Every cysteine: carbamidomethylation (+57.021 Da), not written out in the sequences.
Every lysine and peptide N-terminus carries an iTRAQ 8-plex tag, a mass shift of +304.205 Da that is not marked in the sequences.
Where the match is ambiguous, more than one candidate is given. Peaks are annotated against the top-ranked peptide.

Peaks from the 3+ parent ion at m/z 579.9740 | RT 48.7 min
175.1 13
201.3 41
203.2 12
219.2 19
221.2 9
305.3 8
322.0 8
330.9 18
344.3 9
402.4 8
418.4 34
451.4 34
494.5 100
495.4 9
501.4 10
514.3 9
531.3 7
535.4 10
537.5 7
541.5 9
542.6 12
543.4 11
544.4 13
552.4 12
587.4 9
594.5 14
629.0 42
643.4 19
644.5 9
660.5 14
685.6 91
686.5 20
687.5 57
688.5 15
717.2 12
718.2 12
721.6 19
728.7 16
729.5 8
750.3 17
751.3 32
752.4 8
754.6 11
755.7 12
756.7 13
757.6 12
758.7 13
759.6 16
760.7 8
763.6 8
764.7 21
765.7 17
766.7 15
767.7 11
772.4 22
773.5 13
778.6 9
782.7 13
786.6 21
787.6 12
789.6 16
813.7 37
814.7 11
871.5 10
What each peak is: 175.1: y1 +R | 402.4: y3 +AR | 531.3: y4 +E | 660.5: y5 +E | 789.6: y6 +E | 494.5: y8++ +VV | 587.4: y10++ +AD | 418.4: b1 +L | 751.3: b4 +M(ox)AD | 782.7: b11++ | 643.4: y5-NH3 | 537.5: a2 | 644.5: y5-NH3 isotope | 752.4: b4 isotope
Peptide: LM(ox)ADVVEEEARR [confident]
Formula: C65[13C]7H124N21[15N]O25S; Monoisotopic mass: 1736.9034 Da; Mass error: -1.8 ppm; Share of listed intensity explained: 25%; Bond coverage: 8 of 11; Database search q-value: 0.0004; Neutral mass: 1736.900 Da

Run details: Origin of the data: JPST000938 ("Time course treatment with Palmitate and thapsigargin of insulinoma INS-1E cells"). Species of origin: Rattus rattus. Sample details: material: INS-1E insulinoma cells; strain: INS-1E. Digestion protease: trypsin. Instrument and fragmentation method: LTQ Orbitrap Velos, CID. Fragment m/z values are accurate only to about 0.5.